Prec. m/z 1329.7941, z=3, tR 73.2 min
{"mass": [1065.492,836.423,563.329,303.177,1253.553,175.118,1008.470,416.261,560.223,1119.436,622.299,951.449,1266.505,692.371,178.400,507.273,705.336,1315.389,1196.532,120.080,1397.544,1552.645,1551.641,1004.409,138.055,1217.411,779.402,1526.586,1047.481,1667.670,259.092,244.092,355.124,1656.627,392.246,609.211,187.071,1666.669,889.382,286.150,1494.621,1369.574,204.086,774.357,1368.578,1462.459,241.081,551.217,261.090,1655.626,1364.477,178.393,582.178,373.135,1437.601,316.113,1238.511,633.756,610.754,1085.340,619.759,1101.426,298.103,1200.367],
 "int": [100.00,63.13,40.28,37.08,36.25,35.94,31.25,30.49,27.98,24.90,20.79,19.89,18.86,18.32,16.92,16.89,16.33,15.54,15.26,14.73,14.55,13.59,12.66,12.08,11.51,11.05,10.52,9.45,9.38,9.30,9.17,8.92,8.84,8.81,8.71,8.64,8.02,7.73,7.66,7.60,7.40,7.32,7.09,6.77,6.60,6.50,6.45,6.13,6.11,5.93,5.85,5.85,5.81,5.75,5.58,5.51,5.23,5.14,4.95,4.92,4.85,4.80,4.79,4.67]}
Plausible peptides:
  [TMTpro]-SDDT[Phospho]S[Phospho]DDDFMEEGGEEDGGS[Phospho]DGMGGDGSEFLQR (0.99)
Formula: C142[13C]7H223N38[15N]2O78P3S2 | Precursor mass error: +1.6 ppm | Cleavages seen: 20 of 32 | Organism: Homo sapiens
Fragment matches: 120.080 [imm F], 175.118 [y1], 187.071 [int EG], 241.081 [int EE-H2O], 244.092 [int EGG], 259.092 [int EE], 261.090 [int ME], 286.150 [y2-NH3], 298.103 [int EEG-H2O], 303.177 [y2], 316.113 [int EEG], 373.135 [int EEGG], 392.246 [b1], 416.261 [y3], 507.273 [b2], 563.329 [y4], 622.299 [b3], 692.371 [y5], 705.336 [b4-H3PO4], 779.402 [y6], 836.423 [y7], 951.449 [y8], 1008.470 [y9], 1047.481 [y10-H2O], 1065.492 [y10], 1085.340 [b6], 1196.532 [y11], 1200.367 [b7], 1217.411 [b8-H3PO4], 1253.553 [y12], 1315.389 [b8], 1364.477 [b9-H3PO4], 1368.578 [y13], 1369.574 [y13 isotope], 1437.601 [y14-H3PO4], 1462.459 [b9], 1494.621 [y15-H3PO4], 1551.641 [y16-H3PO4], 1552.645 [y16-H3PO4 isotope], 1666.669 [y17-H3PO4], 1667.670 [y17-H3PO4 isotope]

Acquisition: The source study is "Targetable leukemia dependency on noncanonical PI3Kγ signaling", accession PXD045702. The material is from Homo sapiens. The sample: extract: phosphopeptide enrichment (Fe-NTA). The proteins underwent trypsin digestion. Run on Orbitrap Fusion Lumos, fragmented with HCD.